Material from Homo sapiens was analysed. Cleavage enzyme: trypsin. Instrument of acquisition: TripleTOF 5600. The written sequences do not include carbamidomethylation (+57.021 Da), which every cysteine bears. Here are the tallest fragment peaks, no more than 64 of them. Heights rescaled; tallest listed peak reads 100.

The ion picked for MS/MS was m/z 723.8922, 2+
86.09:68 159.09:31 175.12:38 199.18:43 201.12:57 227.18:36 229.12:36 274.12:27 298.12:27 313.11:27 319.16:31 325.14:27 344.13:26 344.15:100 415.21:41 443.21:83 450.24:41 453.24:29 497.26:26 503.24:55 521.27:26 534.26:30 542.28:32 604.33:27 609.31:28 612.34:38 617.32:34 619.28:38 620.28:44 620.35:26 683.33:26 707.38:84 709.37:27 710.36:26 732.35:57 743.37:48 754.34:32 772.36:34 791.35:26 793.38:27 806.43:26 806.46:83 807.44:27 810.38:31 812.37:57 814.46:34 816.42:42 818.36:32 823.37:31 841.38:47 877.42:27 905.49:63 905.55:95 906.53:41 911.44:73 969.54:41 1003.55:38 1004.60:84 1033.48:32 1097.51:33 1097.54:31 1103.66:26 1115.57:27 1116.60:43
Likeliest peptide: DLDVVVVSVAGAFR
ID confidence: highly likely
Could also be: -
Matched intensity: 29%
Cleavages seen: 9 of 13
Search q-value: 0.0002
From protein: Atlastin-3 (ATL3, Q6DD88)
Organism: Homo sapiens
Observed mass: 1445.770 Da
Residues whose order the peaks leave open: D1-L2, V9-A10, G11-F13
Interpreted peaks: {"immonium L/I": 86.09, "y1": 175.12, "a2": 201.12, "b2": 229.12, "b3": 344.15, "b4": 443.21, "y4": 450.24, "b5": 542.28, "y6": 620.35, "y7": 707.38, "y8": 806.46, "y10": 1004.60, "y11": 1103.66}